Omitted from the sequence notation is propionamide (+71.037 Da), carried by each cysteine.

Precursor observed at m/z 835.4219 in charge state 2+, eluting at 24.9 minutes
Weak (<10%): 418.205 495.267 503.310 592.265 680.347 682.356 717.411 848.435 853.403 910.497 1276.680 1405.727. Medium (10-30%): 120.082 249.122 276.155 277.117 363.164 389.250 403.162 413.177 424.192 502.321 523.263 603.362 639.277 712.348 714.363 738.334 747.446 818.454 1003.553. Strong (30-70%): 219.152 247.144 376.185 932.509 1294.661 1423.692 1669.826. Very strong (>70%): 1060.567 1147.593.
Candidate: VFEFSGANTNTLLEK
Posterior probability: 99%
Runners-up: -
Modified residues: none
Formula: C75H116N18O25
Monoisotopic mass: 1668.8359 Da
Error: -4.0 ppm
Matched intensity: 71%
Bonds covered: 11 of 14
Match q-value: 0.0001
Organism: Dicentrarchus labrax
Measured neutral mass: 1668.829 Da
Ions assigned:
imm F	120.082
a2	219.152
b2	247.144
int FE-CO	249.122
y2	276.155
int FE	277.117
int FSGA	363.164
b3	376.185
y4	502.321
b4	523.263
y5	603.362
y13++	712.348
y6	717.411
b7	738.334
y7	818.454
y8	932.509
y9	1003.553
y10	1060.567
y11	1147.593
y12	1294.661
y13	1423.692

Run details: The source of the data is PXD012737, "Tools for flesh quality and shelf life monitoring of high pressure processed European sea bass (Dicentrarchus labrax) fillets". Organism(s): Dicentrarchus labrax. The study tests how high pressure processing (600 MPa, 25 °C, 5 min) affects the quality and shelf life of European sea bass fillets stored at 2 °C, compared with unprocessed control fillets. Label-free SWATH-MS proteomics was run on pooled myofibrillar and sarcoplasmic protein extracts from control and processed fillets after short-term and long-term storage. Sample conditions: run type: pooled QC. Protein digestion was performed with trypsin. Note that the instrument was TripleTOF 5600.